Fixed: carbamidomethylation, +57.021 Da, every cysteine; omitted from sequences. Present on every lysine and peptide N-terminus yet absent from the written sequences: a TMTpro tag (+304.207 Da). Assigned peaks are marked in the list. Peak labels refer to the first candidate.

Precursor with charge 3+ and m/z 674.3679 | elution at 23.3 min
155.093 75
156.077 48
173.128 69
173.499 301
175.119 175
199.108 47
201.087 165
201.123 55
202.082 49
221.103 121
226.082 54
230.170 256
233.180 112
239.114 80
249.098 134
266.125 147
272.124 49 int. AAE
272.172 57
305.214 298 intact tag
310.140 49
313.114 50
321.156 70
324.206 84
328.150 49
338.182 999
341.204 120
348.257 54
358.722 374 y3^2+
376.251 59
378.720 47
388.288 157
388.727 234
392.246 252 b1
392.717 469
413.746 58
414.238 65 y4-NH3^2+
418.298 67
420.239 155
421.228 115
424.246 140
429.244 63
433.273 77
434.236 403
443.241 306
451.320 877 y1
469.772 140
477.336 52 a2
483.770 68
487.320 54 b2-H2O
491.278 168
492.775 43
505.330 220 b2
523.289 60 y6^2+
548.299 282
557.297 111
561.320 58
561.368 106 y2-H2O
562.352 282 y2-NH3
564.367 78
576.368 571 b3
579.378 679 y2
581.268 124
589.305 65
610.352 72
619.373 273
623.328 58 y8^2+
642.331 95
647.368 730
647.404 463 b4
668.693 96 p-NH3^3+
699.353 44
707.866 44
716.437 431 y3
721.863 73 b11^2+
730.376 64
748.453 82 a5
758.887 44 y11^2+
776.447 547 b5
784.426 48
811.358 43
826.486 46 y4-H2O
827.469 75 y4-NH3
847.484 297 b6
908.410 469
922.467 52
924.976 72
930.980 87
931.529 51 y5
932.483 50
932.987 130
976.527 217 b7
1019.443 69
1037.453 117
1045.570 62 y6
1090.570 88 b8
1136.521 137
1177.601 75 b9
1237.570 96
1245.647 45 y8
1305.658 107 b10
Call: SLAAEAENSQHQK
P(correct): 0.99
Mods: only the fixed ones
Calculated mass: 2020.0835 Da
Explained intensity: 41%
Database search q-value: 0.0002
Organism: Rattus norvegicus
Order not shown by the fragments: none

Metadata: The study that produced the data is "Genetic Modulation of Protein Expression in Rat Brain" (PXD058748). The sample analysed here came from Rattus norvegicus. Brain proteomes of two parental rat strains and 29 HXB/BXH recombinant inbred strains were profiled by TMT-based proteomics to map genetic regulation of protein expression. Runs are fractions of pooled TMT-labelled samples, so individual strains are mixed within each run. Conditions of this sample: material: whole brain. Enzyme: trypsin. The spectra come from Orbitrap Fusion, and fragmentation was by HCD.